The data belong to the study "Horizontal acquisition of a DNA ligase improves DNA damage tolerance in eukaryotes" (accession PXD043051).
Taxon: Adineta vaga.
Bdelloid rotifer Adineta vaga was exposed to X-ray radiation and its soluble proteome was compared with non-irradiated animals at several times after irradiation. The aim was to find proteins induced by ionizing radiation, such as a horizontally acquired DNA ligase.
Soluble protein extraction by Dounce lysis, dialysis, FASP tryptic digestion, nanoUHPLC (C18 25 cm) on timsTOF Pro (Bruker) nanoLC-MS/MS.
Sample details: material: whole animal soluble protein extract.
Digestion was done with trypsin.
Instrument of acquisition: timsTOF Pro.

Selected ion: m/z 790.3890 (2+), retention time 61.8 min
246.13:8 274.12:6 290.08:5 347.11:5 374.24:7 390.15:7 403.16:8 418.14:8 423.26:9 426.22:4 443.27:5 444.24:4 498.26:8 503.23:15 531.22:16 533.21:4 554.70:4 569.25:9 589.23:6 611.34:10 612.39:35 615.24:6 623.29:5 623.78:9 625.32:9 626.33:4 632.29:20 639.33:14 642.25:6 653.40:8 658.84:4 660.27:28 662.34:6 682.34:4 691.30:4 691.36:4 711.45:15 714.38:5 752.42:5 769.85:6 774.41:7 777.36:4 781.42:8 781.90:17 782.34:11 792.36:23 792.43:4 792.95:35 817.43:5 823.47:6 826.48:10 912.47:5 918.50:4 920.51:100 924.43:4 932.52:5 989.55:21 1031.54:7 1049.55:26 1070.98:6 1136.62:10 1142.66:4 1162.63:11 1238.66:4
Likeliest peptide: AGEC[Carbamidomethyl]LEPALTEVYK, high
Mods: carbamidomethylation on C4
Chemical formula: C69H110N16O24S
Precursor error: +2.2 ppm
Intensity explained: 38%
Bonds covered: 5 of 13
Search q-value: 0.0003
Order not fixed by the main ion series: A1-C4, P7-A8, T10-K14
Peak identities:
y8 920.51
b6 660.27
y9 1049.55
b5 531.22
a5 503.23
y5 639.33
y10 1162.63
internal PALTEV 611.34
b4 418.14
internal EC[Carbamidomethyl]L 403.16
y9-H2O 1031.54
a4 390.15
b6-H2O 642.25
y6 752.42